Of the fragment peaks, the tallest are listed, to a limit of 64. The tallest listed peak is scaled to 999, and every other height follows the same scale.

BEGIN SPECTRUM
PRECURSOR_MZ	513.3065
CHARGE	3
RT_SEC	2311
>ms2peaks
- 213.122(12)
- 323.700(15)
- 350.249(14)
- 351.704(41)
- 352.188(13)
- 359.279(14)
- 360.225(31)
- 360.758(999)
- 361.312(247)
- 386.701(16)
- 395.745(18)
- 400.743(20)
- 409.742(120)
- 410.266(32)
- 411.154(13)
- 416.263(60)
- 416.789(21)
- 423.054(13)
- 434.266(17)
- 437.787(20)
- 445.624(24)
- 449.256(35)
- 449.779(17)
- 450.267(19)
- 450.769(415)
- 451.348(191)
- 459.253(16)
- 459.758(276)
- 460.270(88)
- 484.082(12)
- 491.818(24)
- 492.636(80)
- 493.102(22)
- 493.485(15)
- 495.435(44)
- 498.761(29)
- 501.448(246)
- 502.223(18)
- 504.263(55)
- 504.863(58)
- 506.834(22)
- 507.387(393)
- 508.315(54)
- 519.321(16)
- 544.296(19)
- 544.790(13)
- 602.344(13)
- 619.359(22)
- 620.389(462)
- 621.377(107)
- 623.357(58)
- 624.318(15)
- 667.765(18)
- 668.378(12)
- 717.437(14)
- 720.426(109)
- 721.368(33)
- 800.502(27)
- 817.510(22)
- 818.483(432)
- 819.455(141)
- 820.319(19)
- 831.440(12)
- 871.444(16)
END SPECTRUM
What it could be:
  (+304.21)-TLTPTPDGK(+304.21), probability 0.98
Modifications: a TMTpro tag on the N-terminus and a TMTpro tag on K9; Formula: C56[13C]14H118N12[15N]4O21; Mass error: -2.1 ppm; Backbone bonds with an ion: 4 of 8; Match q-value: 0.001; From protein: Rho guanine nucleotide exchange factor 1 (ARHGEF1, Q92888); Protein positions: 693-701; Residues whose order the peaks leave open: T1-T3, D7-K9
Labelled peaks: 623.357 (y3+), 459.758 (y6++), 620.389 (b3+), 717.437 (b4+), 818.483 (b5+), 351.704 (y4-H2O++)

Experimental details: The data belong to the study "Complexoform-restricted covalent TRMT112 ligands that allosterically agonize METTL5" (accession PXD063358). The analysed material came from Homo sapiens. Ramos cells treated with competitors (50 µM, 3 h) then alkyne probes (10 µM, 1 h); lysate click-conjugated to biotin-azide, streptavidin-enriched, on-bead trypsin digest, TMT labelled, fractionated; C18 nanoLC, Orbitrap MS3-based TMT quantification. Sample details: strain: Ramos; material: cells; extract: streptavidin enrichment of probe-labelled proteins (protein-directed ABPP); method: TMT multiplex, MS3, Orbitrap; multiplexed conditions: DMSO or competitors FWG-1A, FWG-1B, FWG-2A, FWG-2B (50 µM, 3 h) followed by alkyne probes FWG-3A, FWG-3B, FWG-4A, FWG-4B (10 µM, 1 h); fraction: 07. The protease used was trypsin. Fragmented using CID.